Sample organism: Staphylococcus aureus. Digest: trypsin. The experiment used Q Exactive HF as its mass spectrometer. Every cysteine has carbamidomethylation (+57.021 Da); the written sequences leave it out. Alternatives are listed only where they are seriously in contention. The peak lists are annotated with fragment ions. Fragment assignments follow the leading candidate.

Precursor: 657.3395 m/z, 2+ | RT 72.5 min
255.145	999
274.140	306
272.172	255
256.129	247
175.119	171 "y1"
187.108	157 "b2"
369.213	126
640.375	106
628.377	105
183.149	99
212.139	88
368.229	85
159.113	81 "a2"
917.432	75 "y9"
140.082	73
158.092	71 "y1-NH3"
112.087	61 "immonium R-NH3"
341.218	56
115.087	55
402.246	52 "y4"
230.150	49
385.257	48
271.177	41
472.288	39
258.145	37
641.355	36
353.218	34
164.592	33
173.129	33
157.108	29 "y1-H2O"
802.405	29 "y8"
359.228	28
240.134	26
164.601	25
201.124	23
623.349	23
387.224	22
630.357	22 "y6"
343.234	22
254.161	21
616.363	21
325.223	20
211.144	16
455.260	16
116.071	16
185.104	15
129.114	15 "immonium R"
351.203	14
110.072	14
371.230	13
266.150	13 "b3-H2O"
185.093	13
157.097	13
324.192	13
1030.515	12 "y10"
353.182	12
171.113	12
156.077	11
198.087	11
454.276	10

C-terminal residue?
Arginine (R)

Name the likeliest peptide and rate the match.
VSPIN[Deamidated]GDLDGLGR
Estimated probability: 99%